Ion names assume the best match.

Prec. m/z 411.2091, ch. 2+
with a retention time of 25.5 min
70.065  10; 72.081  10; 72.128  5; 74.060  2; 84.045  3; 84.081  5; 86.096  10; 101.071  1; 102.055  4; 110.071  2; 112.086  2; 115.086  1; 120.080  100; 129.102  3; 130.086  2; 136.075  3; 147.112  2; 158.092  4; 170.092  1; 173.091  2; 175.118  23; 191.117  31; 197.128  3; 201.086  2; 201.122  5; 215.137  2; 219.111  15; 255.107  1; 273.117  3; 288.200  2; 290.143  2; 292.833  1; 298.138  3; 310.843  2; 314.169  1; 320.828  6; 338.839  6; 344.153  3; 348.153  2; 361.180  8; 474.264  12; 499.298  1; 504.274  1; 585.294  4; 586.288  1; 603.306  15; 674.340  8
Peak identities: y1+ (175.118), y2+ (290.143), y3+ (361.180), y4+ (474.264), y5+ (603.306), y6+ (674.340), b2+ (219.111), b3+ (348.153), y1-NH3+ (158.092), y2-NH3+ (273.117), y3-NH3+ (344.153), y5-H2O+ (585.294), a2+ (191.117), AE-CO internal (173.091), AE internal (201.086), AEL internal (314.169), Imm-E-H2O (84.045), Imm-L/I (86.096), Imm-E (102.055), Imm-R-NH3 (112.086), Imm-F (120.080)
Best hit: FAELADR (0.99)
Elemental formula: C36H56N10O12
Theoretical neutral mass: 820.4079 Da
Precursor error: -5.2 ppm
Backbone bonds with an ion: 6 of 6
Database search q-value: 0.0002
Source protein: lipopolysaccharide heptosyltransferase II (NITMOv2_3518, A0A0K2GG35)
Position in protein: 196-202
Organism: Nitrospira moscoviensis

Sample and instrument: The sample derives from Nitrospira moscoviensis. Conditions of this sample: run type: fraction series; strain: M-1; genome: NZ_CP011801.1; material: cells; medium: NOB mineral salts medium with nitrite; setting: membrane bioreactor, steady state; extract: soluble protein fraction, high pH reversed-phase fractionated; fraction: high pH fraction 2. Proteolysis: trypsin. For these measurements the instrument was Q Exactive.